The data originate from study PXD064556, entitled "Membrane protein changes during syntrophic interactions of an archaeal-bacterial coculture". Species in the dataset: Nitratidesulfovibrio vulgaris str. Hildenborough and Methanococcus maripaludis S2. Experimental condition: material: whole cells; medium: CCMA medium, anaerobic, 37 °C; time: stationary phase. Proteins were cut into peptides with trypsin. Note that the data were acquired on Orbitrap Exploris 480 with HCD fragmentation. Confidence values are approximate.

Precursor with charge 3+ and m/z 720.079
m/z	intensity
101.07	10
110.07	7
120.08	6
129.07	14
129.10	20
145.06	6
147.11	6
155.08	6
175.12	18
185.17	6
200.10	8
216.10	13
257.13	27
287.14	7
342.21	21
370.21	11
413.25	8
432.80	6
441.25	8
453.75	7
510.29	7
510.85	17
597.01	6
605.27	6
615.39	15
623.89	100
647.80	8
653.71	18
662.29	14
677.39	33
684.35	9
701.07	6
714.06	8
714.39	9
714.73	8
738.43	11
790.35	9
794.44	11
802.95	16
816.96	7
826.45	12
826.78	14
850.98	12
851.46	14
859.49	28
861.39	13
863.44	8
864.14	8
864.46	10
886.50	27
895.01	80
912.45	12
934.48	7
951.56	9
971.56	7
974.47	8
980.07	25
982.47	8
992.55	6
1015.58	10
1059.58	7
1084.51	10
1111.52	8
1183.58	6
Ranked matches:
* GAAGIALENDPERPLRPLIR (prob. 0.99)
Modifications: none
Matched intensity: 65%
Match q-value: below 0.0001
Protein: Thiosulfate reductase, putative (DVU_0173, Q72FP0)
Observed mass: 2157.215 Da
Ion assignments:
101.07	10	a2
110.07	7	n/a
120.08	6	n/a
129.07	14	b2
129.10	20	n/a
145.06	6	n/a
147.11	6	n/a
155.08	6	n/a
175.12	18	y1
185.17	6	n/a
200.10	8	b3
216.10	13	n/a
257.13	27	b4
287.14	7	n/a
342.21	21	a5
370.21	11	b5
413.25	8	a6
432.80	6	y7^2+
441.25	8	b6
453.75	7	n/a
510.29	7	n/a
510.85	17	y8^2+
597.01	6	n/a
605.27	6	n/a
615.39	15	y10-NH3^2+
623.89	100	y10^2+
647.80	8	n/a
653.71	18	y17^3+
662.29	14	n/a
677.39	33	y18^3+
684.35	9	n/a
701.07	6	y19^3+
714.06	8	n/a
714.39	9	n/a
714.73	8	n/a
738.43	11	y12^2+
790.35	9	n/a
794.44	11	y13-NH3^2+
802.95	16	y13^2+
816.96	7	n/a
826.45	12	n/a
826.78	14	n/a
850.98	12	y14-NH3^2+
851.46	14	n/a
859.49	28	y14^2+
861.39	13	n/a
863.44	8	n/a
864.14	8	n/a
864.46	10	n/a
886.50	27	y15-NH3^2+
895.01	80	y15^2+
912.45	12	b10
934.48	7	n/a
951.56	9	y16^2+
971.56	7	y17-NH3^2+
974.47	8	n/a
980.07	25	y17^2+
982.47	8	n/a
992.55	6	b19^2+
1015.58	10	y18^2+
1059.58	7	n/a
1084.51	10	n/a
1111.52	8	n/a
1183.58	6	n/a